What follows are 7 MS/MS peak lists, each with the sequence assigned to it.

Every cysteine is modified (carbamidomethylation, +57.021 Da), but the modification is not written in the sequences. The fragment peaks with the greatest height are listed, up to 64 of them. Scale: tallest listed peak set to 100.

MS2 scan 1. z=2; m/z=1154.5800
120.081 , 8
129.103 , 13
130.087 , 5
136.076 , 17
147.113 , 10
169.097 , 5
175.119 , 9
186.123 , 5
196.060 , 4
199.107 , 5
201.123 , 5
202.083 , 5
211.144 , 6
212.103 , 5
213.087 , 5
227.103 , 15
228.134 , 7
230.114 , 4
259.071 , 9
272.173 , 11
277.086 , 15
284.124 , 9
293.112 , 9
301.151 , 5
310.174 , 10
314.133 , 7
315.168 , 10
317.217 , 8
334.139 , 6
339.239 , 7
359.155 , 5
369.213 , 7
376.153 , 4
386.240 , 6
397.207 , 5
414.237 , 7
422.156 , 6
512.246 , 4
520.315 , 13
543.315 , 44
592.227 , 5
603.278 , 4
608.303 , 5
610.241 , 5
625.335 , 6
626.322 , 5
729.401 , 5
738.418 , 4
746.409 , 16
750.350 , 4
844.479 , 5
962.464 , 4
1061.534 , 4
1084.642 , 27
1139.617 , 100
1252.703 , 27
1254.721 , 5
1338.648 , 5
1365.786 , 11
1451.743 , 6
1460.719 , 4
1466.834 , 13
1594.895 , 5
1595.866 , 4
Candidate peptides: {"ISTEQVQALNYVEEESEIVK": 0.90}
Precursor error: -1.2 ppm
Intensity explained: 11%
Cleavages seen: 6 of 19
Fragment assignments: {"147.113": "y1", "962.464": "y8", "1061.534": "y9", "1338.648": "y11", "1451.743": "y12", "201.123": "b2", "129.103": "y1-H2O", "130.087": "y1-NH3", "136.076": "immonium Y"}

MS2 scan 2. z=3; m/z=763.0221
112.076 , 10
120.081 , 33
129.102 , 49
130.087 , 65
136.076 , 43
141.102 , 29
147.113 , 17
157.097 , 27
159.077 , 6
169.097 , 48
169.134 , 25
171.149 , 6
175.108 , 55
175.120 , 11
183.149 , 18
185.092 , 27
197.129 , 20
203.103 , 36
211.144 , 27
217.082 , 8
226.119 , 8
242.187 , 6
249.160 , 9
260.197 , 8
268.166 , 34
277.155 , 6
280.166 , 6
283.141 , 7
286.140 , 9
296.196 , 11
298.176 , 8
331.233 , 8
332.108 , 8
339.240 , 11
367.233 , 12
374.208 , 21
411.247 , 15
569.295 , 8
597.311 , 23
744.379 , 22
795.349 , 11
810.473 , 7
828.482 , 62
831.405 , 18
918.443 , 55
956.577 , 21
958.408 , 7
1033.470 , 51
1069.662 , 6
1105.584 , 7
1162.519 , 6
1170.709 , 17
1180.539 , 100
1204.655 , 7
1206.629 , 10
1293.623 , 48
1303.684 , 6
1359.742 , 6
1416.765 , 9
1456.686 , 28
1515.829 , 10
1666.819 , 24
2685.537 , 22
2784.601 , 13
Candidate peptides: {"TTTDDSPLYIFDSSFGEHVR": 0.99}
Precursor error: +0.2 ppm
Intensity explained: 53%
Cleavages seen: 12 of 19
Fragment assignments: {"175.120": "y1", "411.247": "y3", "597.311": "y5", "744.379": "y6", "831.405": "y7", "918.443": "y8", "1033.470": "y9", "1180.539": "y10", "1293.623": "y11", "1456.686": "y12", "1666.819": "y14", "203.103": "b2", "1162.519": "y10-H2O", "185.092": "b2-H2O", "286.140": "b3-H2O", "175.108": "a2", "183.149": "internal PL-CO", "211.144": "internal PL", "217.082": "internal TD", "249.160": "internal LY-CO", "277.155": "internal LY", "280.166": "internal SPL-H2O", "298.176": "internal SPL", "332.108": "internal TDD", "374.208": "internal PLY", "120.081": "immonium F", "136.076": "immonium Y"}

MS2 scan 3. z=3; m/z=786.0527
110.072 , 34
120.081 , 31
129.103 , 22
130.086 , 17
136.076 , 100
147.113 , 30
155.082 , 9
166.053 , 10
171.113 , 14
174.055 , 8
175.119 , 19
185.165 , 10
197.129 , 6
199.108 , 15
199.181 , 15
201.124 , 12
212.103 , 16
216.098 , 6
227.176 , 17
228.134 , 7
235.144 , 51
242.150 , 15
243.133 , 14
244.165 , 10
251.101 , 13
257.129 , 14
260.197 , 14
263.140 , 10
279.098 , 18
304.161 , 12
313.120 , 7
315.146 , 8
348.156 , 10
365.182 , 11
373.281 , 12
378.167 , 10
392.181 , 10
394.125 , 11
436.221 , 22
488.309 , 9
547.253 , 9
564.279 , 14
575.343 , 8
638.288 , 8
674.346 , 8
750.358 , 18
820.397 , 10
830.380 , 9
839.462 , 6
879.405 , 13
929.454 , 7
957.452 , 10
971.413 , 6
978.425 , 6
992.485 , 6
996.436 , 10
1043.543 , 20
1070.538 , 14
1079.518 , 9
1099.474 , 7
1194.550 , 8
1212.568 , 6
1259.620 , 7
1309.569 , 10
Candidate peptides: {"ENHSGLTQEIM(ox)ALELSQNTPK": 0.90}
Precursor error: -0.6 ppm
Intensity explained: 17%
Cleavages seen: 5 of 20
Fragment assignments: {"147.113": "y1", "244.165": "y2", "674.346": "y6", "638.288": "b6", "996.436": "b9", "129.103": "y1-H2O", "130.086": "y1-NH3", "978.425": "b9-H2O", "216.098": "a2", "110.072": "immonium H"}

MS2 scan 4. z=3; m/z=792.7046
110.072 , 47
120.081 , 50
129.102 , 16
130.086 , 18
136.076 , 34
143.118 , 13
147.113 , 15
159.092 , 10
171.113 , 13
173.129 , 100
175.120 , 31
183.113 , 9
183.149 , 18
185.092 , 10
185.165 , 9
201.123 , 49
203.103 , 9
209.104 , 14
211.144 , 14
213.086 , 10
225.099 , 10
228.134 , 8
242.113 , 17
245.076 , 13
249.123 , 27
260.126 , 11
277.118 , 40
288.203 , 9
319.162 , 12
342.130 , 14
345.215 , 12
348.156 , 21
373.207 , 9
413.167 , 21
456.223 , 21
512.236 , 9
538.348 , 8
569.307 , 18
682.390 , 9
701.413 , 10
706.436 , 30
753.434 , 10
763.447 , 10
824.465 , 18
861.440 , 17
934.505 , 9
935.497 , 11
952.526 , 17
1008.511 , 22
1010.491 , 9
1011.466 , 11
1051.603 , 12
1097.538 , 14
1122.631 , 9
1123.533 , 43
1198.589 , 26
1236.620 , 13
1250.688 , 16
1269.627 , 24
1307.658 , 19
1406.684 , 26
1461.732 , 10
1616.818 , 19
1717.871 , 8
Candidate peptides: {"GDNEGWTPLHATSSCGFLSIAR": 0.90}
Precursor error: -1.9 ppm
Intensity explained: 25%
Cleavages seen: 8 of 21
Fragment assignments: {"175.120": "y1", "763.447": "y7", "1097.538": "y10", "1198.589": "y11", "1269.627": "y12", "1406.684": "y13", "1616.818": "y15", "1717.871": "y16", "242.113": "internal ATS-H2O", "260.126": "internal ATS", "110.072": "immonium H", "120.081": "immonium F", "159.092": "immonium W"}

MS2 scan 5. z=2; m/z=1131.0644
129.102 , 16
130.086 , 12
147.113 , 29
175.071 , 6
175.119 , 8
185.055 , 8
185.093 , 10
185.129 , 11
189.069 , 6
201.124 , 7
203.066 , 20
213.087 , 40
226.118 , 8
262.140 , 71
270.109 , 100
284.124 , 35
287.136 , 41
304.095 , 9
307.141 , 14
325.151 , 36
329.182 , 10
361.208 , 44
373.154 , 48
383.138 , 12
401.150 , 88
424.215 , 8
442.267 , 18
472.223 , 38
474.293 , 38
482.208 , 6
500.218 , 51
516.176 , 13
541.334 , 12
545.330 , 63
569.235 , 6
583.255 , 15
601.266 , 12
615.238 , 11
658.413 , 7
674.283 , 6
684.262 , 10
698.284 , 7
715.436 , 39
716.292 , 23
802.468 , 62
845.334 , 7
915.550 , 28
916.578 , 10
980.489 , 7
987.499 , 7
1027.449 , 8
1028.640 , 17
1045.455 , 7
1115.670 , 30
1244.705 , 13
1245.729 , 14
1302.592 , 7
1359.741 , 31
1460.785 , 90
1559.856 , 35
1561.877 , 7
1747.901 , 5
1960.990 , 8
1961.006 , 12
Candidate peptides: {"DSVPDGMVTDESLLSGIALVDK": 0.99}
Precursor error: -0.1 ppm
Intensity explained: 71%
Cleavages seen: 17 of 21
Fragment assignments: {"147.113": "y1", "262.140": "y2", "361.208": "y3", "474.293": "y4", "545.330": "y5", "658.413": "y6", "715.436": "y7", "802.468": "y8", "915.550": "y9", "1028.640": "y10", "1115.670": "y11", "1244.705": "y12", "1359.741": "y13", "1460.785": "y14", "1559.856": "y15", "1747.901": "y17", "203.066": "b2", "129.102": "y1-H2O", "130.086": "y1-NH3", "185.055": "b2-H2O", "284.124": "b3-H2O", "684.262": "b7-H2O", "175.071": "a2", "185.093": "internal PD-CO", "185.129": "internal IA", "189.069": "internal GM", "201.124": "internal VT", "213.087": "internal PD", "270.109": "internal PDG", "304.095": "internal DGM", "329.182": "internal SGIA", "401.150": "internal PDGM", "500.218": "internal PDGMV", "601.266": "internal PDGMVT"}

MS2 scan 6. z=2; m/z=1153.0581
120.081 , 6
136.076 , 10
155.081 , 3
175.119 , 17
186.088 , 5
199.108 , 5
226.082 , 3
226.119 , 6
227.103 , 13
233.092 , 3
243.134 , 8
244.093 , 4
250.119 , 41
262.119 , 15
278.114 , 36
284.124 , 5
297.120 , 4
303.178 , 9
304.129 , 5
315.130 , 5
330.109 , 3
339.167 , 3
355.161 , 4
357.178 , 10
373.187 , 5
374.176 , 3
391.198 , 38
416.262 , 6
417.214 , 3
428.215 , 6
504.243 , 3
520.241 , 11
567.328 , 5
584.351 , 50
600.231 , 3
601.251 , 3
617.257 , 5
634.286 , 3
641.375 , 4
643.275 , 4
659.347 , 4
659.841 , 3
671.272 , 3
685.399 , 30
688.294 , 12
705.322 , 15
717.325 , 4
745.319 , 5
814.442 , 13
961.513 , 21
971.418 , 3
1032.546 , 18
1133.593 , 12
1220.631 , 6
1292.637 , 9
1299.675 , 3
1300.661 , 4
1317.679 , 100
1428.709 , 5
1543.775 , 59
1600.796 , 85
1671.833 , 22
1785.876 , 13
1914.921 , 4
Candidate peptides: {"NYLENAGPEPSTAFETPALQR": 0.99}
Precursor error: -0.3 ppm
Intensity explained: 92%
Cleavages seen: 17 of 20
Fragment assignments: {"175.119": "y1", "303.178": "y2", "416.262": "y3", "584.351": "y5", "685.399": "y6", "814.442": "y7", "961.513": "y8", "1032.546": "y9", "1133.593": "y10", "1220.631": "y11", "1317.679": "y12", "659.347": "y12++", "1543.775": "y14", "1600.796": "y15", "1671.833": "y16", "1785.876": "y17", "1914.921": "y18", "278.114": "b2", "391.198": "b3", "520.241": "b4", "634.286": "b5", "705.322": "b6", "567.328": "y5-NH3", "1299.675": "y12-H2O", "1300.661": "y12-NH3", "1428.709": "y13-H2O", "373.187": "b3-H2O", "617.257": "b5-NH3", "688.294": "b6-NH3", "745.319": "b7-NH3", "971.418": "b9-NH3", "250.119": "a2", "155.081": "internal GP", "186.088": "internal NA", "199.108": "internal TP", "226.082": "internal EN-H2O", "226.119": "internal AGP", "227.103": "internal PE", "243.134": "internal LE", "244.093": "internal EN", "284.124": "internal GPE", "297.120": "internal ENA-H2O", "315.130": "internal ENA", "339.167": "internal LEN-H2O", "355.161": "internal AGPE", "357.178": "internal LEN", "428.215": "internal LENA", "504.243": "internal PSTAF", "120.081": "immonium F", "136.076": "immonium Y"}

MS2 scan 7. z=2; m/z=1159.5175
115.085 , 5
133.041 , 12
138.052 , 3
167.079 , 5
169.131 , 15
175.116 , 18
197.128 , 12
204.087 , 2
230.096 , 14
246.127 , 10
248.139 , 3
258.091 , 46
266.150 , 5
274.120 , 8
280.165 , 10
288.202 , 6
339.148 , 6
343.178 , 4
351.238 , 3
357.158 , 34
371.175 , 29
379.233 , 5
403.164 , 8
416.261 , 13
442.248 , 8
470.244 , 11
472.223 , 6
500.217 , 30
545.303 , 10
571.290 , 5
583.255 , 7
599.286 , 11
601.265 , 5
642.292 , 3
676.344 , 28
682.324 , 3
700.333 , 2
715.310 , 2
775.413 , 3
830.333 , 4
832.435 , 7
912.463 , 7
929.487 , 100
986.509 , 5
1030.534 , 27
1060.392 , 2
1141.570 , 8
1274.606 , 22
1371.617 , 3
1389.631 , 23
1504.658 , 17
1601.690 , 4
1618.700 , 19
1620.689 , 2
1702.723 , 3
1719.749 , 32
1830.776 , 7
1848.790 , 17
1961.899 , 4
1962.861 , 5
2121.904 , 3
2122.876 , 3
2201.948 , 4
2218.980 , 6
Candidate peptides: {"VPCLETNDDDETPGVMEQLR": 0.99}
Precursor error: +0.1 ppm
Intensity explained: 86%
Cleavages seen: 17 of 19
Fragment assignments: {"175.116": "y1", "288.202": "y2", "416.261": "y3", "545.303": "y4", "676.344": "y5", "775.413": "y6", "832.435": "y7", "929.487": "y8", "1030.534": "y9", "1274.606": "y11", "1389.631": "y12", "1504.658": "y13", "1618.700": "y14", "1719.749": "y15", "1848.790": "y16", "2121.904": "y18", "197.128": "b2", "357.158": "b3", "470.244": "b4", "599.286": "b5", "700.333": "b6", "912.463": "y8-NH3", "1141.570": "y10-H2O", "571.290": "y10-H2O++", "1371.617": "y12-H2O", "1702.723": "y15-NH3", "1830.776": "y16-H2O", "2201.948": "y19-NH3", "339.148": "b3-H2O", "682.324": "b6-H2O", "169.131": "a2", "442.248": "a4", "230.096": "internal PC-CO", "246.127": "internal CL-CO", "258.091": "internal PC", "274.120": "internal CL", "371.175": "internal PCL", "403.164": "internal CLE", "500.217": "internal PCLE", "601.265": "internal PCLET", "642.292": "internal PGVMEQ", "715.310": "internal PCLETN"}

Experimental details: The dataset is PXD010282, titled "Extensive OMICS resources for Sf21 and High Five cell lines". Organisms in this study: Spodoptera frugiperda and Trichoplusia ni. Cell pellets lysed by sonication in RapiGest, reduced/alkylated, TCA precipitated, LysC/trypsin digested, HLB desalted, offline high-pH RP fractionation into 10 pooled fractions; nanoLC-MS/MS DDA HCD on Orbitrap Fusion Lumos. Digestion of the proteins employed trypsin. Peaks come from MaxQuant's processed lists, in which most multiply charged fragments are given as 1+.